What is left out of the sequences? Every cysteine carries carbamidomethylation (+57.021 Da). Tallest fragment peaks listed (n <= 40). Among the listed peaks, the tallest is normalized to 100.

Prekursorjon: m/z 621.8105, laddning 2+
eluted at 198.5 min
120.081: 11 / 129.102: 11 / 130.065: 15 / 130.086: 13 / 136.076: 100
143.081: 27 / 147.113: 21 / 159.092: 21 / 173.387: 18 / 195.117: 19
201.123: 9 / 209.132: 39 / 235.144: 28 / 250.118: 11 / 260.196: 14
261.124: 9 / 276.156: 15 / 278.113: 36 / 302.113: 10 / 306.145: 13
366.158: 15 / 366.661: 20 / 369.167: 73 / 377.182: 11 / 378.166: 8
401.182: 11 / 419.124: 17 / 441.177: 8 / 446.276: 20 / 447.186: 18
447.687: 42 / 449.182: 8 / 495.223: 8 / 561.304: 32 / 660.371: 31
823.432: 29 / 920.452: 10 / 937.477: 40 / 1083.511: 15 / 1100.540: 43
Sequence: (+43.01)-VYNYVDWIK (70%) or another sequence or form (30%)
Observed mass: 1241.606 Da
Interpreted peaks:
y1-H2O+	129.102
y1-NH3+	130.086
imm. Y	136.076
b1+	143.081
y1+	147.113
imm. W	159.092
internal YN-CO	250.118
y2+	260.196
internal YN	278.113
internal DW	302.113
b2+	306.145
internal NYV	377.182
internal YVD	378.166
internal VDW	401.182
internal YNY	441.177
y3+	446.276
y4+	561.304
y5+	660.371
y6+	823.432
y7-NH3+	920.452
y7+	937.477
y8-NH3+	1083.511
y8+	1100.540

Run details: The sample: organism: human gut microbiota; material: fecal microbes (stool). The proteins underwent trypsin digestion. Instrument: Orbitrap Fusion, HCD.